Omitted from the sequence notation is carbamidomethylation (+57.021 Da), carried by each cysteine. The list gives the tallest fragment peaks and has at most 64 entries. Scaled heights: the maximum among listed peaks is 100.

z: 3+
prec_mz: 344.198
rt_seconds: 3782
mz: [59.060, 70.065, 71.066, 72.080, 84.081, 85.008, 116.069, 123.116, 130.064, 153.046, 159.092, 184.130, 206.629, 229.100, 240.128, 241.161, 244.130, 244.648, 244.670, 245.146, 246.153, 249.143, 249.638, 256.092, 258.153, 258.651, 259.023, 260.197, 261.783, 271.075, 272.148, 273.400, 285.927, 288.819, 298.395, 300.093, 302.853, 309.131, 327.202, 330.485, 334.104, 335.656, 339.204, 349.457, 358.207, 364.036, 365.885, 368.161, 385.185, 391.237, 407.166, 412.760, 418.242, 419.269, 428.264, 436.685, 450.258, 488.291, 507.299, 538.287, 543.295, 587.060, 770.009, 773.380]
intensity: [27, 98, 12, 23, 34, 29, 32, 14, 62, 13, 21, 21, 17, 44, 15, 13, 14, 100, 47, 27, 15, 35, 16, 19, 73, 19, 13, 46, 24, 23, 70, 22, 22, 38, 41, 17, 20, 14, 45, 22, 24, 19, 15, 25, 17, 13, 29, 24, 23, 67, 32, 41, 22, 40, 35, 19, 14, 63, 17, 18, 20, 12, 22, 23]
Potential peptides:
1. DKLWPMLK [0.90]
PTMs: none | Share of listed intensity explained: 31% | Bond coverage: 4 of 7 | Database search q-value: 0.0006 | Observed mass: 1029.572 Da
Interpreted peaks: 70.07 = immonium P, 84.08 = immonium K-NH3, 159.09 = immonium W, 244.13 = b2, 244.65 = y4++, 260.20 = y2, 272.15 = b4++, 339.20 = b3-H2O, 391.24 = y3, 428.26 = internal KLW, 488.29 = y4, 543.30 = b4

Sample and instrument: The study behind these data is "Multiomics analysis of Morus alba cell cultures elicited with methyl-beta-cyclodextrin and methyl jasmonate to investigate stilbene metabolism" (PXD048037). Organism(s): Morus alba. The sample: material: suspension culture cells; extract: total protein, phenol extraction, tryptic digest. Peptides were generated by digestion with trypsin. Instrument: 6550 iFunnel Q-TOF LC/MS, CID.